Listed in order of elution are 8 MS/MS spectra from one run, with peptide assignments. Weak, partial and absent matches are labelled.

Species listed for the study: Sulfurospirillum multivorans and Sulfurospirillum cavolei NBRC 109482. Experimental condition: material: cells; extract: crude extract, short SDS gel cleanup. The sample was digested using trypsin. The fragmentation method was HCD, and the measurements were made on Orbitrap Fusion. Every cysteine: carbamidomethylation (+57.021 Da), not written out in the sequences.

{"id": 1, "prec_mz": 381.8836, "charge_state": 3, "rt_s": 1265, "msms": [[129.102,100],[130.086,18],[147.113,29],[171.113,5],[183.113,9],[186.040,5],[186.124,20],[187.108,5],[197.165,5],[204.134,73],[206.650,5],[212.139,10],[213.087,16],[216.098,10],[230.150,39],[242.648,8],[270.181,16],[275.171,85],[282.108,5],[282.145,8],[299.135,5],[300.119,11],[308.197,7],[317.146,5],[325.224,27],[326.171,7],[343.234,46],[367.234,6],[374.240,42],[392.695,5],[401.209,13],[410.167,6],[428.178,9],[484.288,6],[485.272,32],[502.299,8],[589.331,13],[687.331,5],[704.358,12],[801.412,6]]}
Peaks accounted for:
| m/z | ion |
|---|---|
| 129.102 | y1-H2O |
| 275.171 | y3 |
| 204.134 | y2 |
| 343.234 | b3 |
| 374.240 | y4 |
| 230.150 | b2 |
| 485.272 | y5-NH3 |
| 147.113 | y1 |
| 325.224 | b3-H2O |
| 186.124 | y2-H2O |
| 130.086 | y1-NH3 |
| 213.087 | internal PN[Deamidated] |
| 401.209 | y8²⁺ |
| 589.331 | y6 |
| 704.358 | y7 |
| 300.119 | internal PN[Deamidated]S |
| 216.098 | internal SQ |
| 212.139 | b2-H2O |
| 428.178 | internal PN[Deamidated]SQ |
| 502.299 | y5 |
| 326.171 | internal LPN[Deamidated] |
| 801.412 | y8 |
| 392.695 | y8-NH3²⁺ |
| 687.331 | y7-NH3 |
| 187.108 | y2-NH3 |
| 282.108 | internal PN[Deamidated]S-H2O |
| 171.113 | internal VA |
Call: TKLPN[Deamidated]SQVAGK [confident, 99%]
Theoretical neutral mass: 1142.6295 Da; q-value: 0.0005; Protein match: Phosphate acetyltransferase (pta, A0AA86DY27)

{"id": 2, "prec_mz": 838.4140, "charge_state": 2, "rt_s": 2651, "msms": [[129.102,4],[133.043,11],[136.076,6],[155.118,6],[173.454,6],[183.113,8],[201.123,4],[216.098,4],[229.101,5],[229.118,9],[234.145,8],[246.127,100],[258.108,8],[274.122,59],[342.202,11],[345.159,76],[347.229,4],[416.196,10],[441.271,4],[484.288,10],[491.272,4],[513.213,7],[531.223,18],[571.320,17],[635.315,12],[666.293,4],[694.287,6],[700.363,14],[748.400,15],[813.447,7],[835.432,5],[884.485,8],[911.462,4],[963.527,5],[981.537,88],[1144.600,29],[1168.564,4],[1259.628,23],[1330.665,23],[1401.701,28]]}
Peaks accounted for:
| m/z | ion |
|---|---|
| 246.127 | a2 |
| 981.537 | y9 |
| 345.159 | b3 |
| 274.122 | b2 |
| 1144.600 | y10 |
| 1401.701 | y13 |
| 1330.665 | y12 |
| 1259.628 | y11 |
| 531.223 | b5 |
| 571.320 | y5 |
| 700.363 | y6 |
| 635.315 | internal PAIESH |
| 133.043 | a1 |
| 484.288 | y4 |
| 416.196 | b4 |
| 183.113 | internal IS-H2O |
| 258.108 | internal AAD |
| 884.485 | y8 |
| 234.145 | y2 |
| 813.447 | y7 |
| 513.213 | b5-H2O |
| 136.076 | imm(Y) |
| 694.287 | b6 |
| 963.527 | y9-H2O |
| 201.123 | internal IS |
| 491.272 | y9²⁺ |
| 129.102 | y1-H2O |
| 666.293 | a6 |
| 347.229 | y3 |
Call: CLAADYPAIESHISK as its M+1 isotope [confident, 99%]
Theoretical neutral mass: 1673.8083 Da; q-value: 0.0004; Protein match: NosL family protein (SMUL_3232, A0AA86ARI7)

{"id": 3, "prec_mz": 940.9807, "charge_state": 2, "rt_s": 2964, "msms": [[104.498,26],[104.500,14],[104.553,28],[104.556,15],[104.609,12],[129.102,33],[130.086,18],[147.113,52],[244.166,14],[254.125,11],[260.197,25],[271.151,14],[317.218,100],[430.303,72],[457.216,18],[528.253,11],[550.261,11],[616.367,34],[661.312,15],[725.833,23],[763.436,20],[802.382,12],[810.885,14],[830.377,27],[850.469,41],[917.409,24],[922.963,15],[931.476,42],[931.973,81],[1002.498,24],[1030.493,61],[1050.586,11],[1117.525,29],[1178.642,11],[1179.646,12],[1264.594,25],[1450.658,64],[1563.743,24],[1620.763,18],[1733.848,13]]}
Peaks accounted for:
| m/z | ion |
|---|---|
| 317.218 | y3 |
| 931.973 | parent-NH3²⁺ |
| 430.303 | y4 |
| 1450.658 | b15 |
| 1030.493 | b11 |
| 147.113 | y1 |
| 931.476 | parent-H2O²⁺ |
| 850.469 | y8 |
| 616.367 | y6 |
| 129.102 | y1-H2O |
| 1117.525 | b12 |
| 830.377 | b9 |
| 260.197 | y2 |
| 1264.594 | b13 |
| 1563.743 | b16 |
| 1002.498 | a11 |
| 917.409 | b10 |
| 725.833 | b15²⁺ |
| 763.436 | y7 |
| 130.086 | y1-NH3 |
| 457.216 | b4 |
| 1620.763 | b17 |
| 661.312 | b14²⁺ |
| 810.885 | b17²⁺ |
| 271.151 | b2 |
| 1733.848 | b18 |
| 1179.646 | y12 iso1 |
| 802.382 | a9 |
| 550.261 | b12-H2O²⁺ |
| 528.253 | b5 |
| 254.125 | b2-NH3 |
| 1178.642 | y12 |
| 1050.586 | y10 |
Call: NRGEASSGASISFGEIGLK as its M+1 isotope [confident, 99%]
Theoretical neutral mass: 1878.9436 Da; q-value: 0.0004; Protein match: Large ribosomal subunit protein uL16 (rplP, A0AA86DZ34)

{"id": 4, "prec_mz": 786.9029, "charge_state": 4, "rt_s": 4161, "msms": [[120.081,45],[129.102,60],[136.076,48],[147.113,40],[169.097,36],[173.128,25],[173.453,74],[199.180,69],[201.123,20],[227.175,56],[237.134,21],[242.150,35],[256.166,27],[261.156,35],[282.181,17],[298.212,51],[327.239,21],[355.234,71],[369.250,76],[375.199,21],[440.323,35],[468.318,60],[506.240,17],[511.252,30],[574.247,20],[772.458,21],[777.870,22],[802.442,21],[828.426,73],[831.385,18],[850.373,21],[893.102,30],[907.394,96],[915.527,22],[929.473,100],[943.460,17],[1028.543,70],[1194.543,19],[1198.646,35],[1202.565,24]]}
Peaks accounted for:
| m/z | ion |
|---|---|
| 907.394 | y8 |
| 369.250 | b4 |
| 355.234 | internal LAAV |
| 199.180 | a2 |
| 129.102 | y1-H2O |
| 468.318 | b5 |
| 227.175 | b2 |
| 298.212 | b3 |
| 147.113 | y1 |
| 440.323 | a5 |
| 242.150 | internal AAV |
| 261.156 | y2 |
| 893.102 | y25³⁺ |
| 256.166 | internal LAA |
| 850.373 | y7 |
| 375.199 | y3 |
| 1194.543 | y11 |
| 282.181 | internal PAI |
| 506.240 | y4 |
Call: LLAAVPAIN[Deamidated]DMATIKGEQISSIGSQEMNNK [possible, 60%]; or LLAAVPAINDMATIKGEQ[Deamidated]ISSIGSQEMNNK [unlikely, 10%]; or anything else [unlikely, 30%]
The doubt is over which residue is modified.

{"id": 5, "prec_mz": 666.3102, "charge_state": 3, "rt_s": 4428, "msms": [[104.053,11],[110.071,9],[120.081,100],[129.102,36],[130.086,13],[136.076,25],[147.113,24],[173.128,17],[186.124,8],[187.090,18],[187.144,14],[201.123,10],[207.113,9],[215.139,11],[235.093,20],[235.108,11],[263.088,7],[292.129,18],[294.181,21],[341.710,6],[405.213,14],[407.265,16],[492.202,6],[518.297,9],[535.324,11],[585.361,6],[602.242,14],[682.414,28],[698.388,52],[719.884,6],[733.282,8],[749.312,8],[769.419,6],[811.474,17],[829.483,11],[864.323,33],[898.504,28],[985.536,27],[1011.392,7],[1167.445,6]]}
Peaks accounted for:
| m/z | ion |
|---|---|
| 120.081 | imm(F) |
| 698.388 | y5 |
| 129.102 | y1-H2O |
| 864.323 | b8 |
| 898.504 | y7 |
| 985.536 | y8 |
| 136.076 | imm(Y) |
| 147.113 | y1 |
| 294.181 | y2 |
| 235.093 | a2 |
| 292.129 | internal YQ |
| 811.474 | y6 |
| 173.128 | internal SI-CO |
| 407.265 | y3 |
| 602.242 | b6-H2O |
| 405.213 | internal IYQ |
| 130.086 | y1-NH3 |
| 235.108 | internal FS |
| 535.324 | y4 |
| 104.053 | imm(M) |
| 201.123 | internal SI |
| 518.297 | y4-NH3 |
| 207.113 | internal FS-CO |
| 186.124 | internal GK |
| 1011.392 | b9 |
| 263.088 | b2 |
| 1167.445 | b11-H2O |
Call: MMGKGDEDFSSIYQLFK as its M+1 isotope [confident, 99%]
Theoretical neutral mass: 1994.9118 Da; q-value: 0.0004; Protein match: Oxidoreductase (SMUL_0968, A0AA86DZ10)

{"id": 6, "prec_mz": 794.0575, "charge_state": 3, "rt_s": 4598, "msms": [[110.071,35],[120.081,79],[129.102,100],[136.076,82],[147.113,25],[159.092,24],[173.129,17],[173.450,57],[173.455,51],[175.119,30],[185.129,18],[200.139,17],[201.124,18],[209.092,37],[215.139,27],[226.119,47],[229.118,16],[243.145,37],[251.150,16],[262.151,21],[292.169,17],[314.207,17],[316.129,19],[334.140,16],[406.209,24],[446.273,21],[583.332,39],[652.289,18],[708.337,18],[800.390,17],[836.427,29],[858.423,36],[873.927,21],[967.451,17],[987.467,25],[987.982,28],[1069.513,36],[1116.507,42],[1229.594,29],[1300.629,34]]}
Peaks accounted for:
| m/z | ion |
|---|---|
| 136.076 | imm(Y) |
| 120.081 | imm(F) |
| 226.119 | b2-NH3 |
| 1116.507 | y9 |
| 583.332 | y5 |
| 243.145 | b2 |
| 1069.513 | y18²⁺ |
| 858.423 | y7 |
| 110.071 | imm(H) |
| 1300.629 | y11 |
| 175.119 | y1 |
| 1229.594 | y10 |
| 987.982 | y17²⁺ |
| 987.467 | y8 |
| 159.092 | imm(W) |
| 406.209 | b3 |
| 446.273 | y4 |
| 873.927 | y15²⁺ |
| 262.151 | y2 |
| 201.124 | internal IS |
| 185.129 | internal IA |
| 800.390 | y14²⁺ |
| 292.169 | y5²⁺ |
| 967.451 | b8 |
| 173.129 | internal IS-CO |
| 229.118 | internal DL |
| 334.140 | internal FAD |
Call: NKYDLFADIALEEGW[Dioxidation]HAISR [probable, 90%]
Theoretical neutral mass: 2379.1495 Da; Protein match: Rubrerythrin (SMUL_1899, A0AA86AMF8)

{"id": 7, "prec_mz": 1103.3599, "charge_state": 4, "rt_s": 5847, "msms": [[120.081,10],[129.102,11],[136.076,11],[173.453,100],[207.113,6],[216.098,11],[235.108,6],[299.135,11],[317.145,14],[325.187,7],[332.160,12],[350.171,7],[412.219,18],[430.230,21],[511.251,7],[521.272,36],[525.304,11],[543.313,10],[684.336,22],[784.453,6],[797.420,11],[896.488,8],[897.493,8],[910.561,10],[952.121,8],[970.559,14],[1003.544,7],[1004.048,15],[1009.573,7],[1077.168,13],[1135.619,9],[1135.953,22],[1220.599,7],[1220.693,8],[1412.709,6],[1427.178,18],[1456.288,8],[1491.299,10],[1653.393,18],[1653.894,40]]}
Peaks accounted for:
| m/z | ion |
|---|---|
| 1653.894 | y30²⁺ iso1 |
| 1135.953 | y31³⁺ iso1 |
| 430.230 | b4 |
| 412.219 | b4-H2O |
| 1653.393 | y30²⁺ |
| 970.559 | y9 |
| 317.145 | b3 |
| 332.160 | internal TTF-H2O |
| 299.135 | b3-H2O |
| 129.102 | y1-H2O |
| 216.098 | b2 |
| 525.304 | b5-H2O |
| 543.313 | b5 |
| 1491.299 | y27²⁺ |
| 120.081 | imm(F) |
| 1135.619 | y31³⁺ |
| 1220.693 | y11 |
| 325.187 | internal PNI |
| 511.251 | internal PNIAD |
| 350.171 | internal TTF |
| 784.453 | y14²⁺ |
Call: TNTLILTTFVPNIADQLDAIESTLKEPHIHIPIQTAVVDK as its M+1 isotope [probable, 85%]; or anything else [unlikely, 15%]
Theoretical neutral mass: 4408.3894 Da; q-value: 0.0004; Protein match: Anthranilate synthase component 1 (trpE, A0AA86AKP1)

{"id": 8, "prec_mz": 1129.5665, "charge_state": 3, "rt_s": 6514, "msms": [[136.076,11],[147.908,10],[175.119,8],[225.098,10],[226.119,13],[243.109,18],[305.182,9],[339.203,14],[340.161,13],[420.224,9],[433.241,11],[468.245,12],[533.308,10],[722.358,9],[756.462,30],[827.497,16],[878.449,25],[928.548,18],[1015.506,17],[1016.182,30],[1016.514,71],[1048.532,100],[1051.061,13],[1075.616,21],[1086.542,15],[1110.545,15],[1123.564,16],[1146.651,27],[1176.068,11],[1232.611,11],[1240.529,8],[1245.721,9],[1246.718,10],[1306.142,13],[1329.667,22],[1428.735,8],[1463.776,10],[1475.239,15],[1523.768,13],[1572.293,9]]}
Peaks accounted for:
| m/z | ion |
|---|---|
| 1048.532 | y28³⁺ |
| 1016.514 | y27³⁺ iso1 |
| 1016.182 | y27³⁺ |
| 878.449 | y7 |
| 1329.667 | y12 |
| 243.109 | b2 |
| 1015.506 | y8 |
| 1123.564 | parent-NH3³⁺ |
| 1086.542 | y9 |
| 1475.239 | y26²⁺ |
| 1110.545 | y20²⁺ |
| 339.203 | internal PQL |
| 340.161 | b3 |
| 1523.768 | y27²⁺ |
| 1306.142 | y23²⁺ |
| 136.076 | imm(Y) |
| 1176.068 | y21²⁺ |
| 1232.611 | y22²⁺ |
| 225.098 | b2-H2O |
| 533.308 | internal PPPQL |
| 722.358 | y5 |
| 1572.293 | y28²⁺ |
| 420.224 | internal PPPQ |
| 1428.735 | y13 |
| 175.119 | y1 |
Call: QNPPPQLFLMGDMFDLLVGSVAHGVQQYQR as its M+1 isotope [probable, 90%]
Theoretical neutral mass: 3384.6747 Da; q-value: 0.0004; Protein match: UDP-2,3-diacylglucosamine hydrolase (lpxH, A0AA86ALB0)